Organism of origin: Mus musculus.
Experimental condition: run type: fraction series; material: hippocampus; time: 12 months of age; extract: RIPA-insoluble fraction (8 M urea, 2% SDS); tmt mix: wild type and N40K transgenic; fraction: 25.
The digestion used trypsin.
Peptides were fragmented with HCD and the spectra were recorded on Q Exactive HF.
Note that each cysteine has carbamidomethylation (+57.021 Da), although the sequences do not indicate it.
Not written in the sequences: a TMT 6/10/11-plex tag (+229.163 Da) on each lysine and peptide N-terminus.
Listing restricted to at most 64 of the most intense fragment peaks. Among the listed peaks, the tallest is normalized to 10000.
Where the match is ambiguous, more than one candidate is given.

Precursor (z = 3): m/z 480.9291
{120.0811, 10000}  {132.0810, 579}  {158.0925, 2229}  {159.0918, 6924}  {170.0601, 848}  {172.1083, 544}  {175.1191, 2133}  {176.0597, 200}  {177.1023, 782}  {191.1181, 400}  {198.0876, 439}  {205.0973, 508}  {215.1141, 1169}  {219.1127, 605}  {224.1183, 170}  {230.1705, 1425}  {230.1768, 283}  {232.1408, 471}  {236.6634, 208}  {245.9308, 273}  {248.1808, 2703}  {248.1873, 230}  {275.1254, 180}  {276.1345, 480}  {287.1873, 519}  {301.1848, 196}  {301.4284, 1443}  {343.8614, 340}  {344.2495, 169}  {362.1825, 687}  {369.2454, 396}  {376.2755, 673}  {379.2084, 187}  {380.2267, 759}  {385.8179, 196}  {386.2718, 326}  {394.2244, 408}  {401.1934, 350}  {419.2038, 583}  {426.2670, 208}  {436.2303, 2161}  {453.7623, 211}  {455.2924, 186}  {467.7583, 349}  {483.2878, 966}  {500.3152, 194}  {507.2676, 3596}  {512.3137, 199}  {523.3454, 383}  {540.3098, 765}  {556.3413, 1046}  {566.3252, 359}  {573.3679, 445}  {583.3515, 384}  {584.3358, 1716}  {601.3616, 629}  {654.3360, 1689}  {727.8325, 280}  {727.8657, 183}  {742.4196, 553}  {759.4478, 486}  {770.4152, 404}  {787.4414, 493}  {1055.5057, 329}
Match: RGGTWFAGFGR
Est. probability: 0.99
Calculated mass: 1439.7625 Da
Precursor error: +2.1 ppm
Cleavages seen: 9 of 10
Source protein: NADH dehydrogenase [ubiquinone] flavoprotein 1, mitochondrial (Ndufv1, Q91YT0)
Annotated peaks:
{120.0811, 10000}[imm(F)]  {132.0810, 579}[none]  {158.0925, 2229}[y1-NH3+]  {159.0918, 6924}[imm(W)]  {170.0601, 848}[none]  {172.1083, 544}[none]  {175.1191, 2133}[y1+]  {176.0597, 200}[none]  {177.1023, 782}[internal GF-CO]  {191.1181, 400}[internal FA-CO]  {198.0876, 439}[none]  {205.0973, 508}[internal GF]  {215.1141, 1169}[y2-NH3+]  {219.1127, 605}[internal FA]  {224.1183, 170}[none]  {230.1705, 1425}[cleaved tag]  {230.1768, 283}[none]  {232.1408, 471}[y2+]  {236.6634, 208}[none]  {245.9308, 273}[none]  {248.1808, 2703}[none]  {248.1873, 230}[none]  {275.1254, 180}[none]  {276.1345, 480}[internal FAG]  {287.1873, 519}[none]  {301.1848, 196}[b4++]  {301.4284, 1443}[none]  {343.8614, 340}[none]  {344.2495, 169}[none]  {362.1825, 687}[y3-NH3+]  {369.2454, 396}[none]  {376.2755, 673}[none]  {379.2084, 187}[y3+]  {380.2267, 759}[none]  {385.8179, 196}[none]  {386.2718, 326}[b1+]  {394.2244, 408}[b5++]  {401.1934, 350}[none]  {419.2038, 583}[y4-NH3+]  {426.2670, 208}[b2-NH3+]  {436.2303, 2161}[y4+]  {453.7623, 211}[none]  {455.2924, 186}[none]  {467.7583, 349}[b6++]  {483.2878, 966}[b3-NH3+]  {500.3152, 194}[b3+]  {507.2676, 3596}[y5+]  {512.3137, 199}[none]  {523.3454, 383}[none]  {540.3098, 765}[none]  {556.3413, 1046}[none]  {566.3252, 359}[none]  {573.3679, 445}[a4+]  {583.3515, 384}[b4-H2O+]  {584.3358, 1716}[b4-NH3+]  {601.3616, 629}[b4+]  {654.3360, 1689}[y6+]  {727.8325, 280}[none]  {727.8657, 183}[none]  {742.4196, 553}[none]  {759.4478, 486}[a5+]  {770.4152, 404}[b5-NH3+]  {787.4414, 493}[b5+]  {1055.5057, 329}[y10+]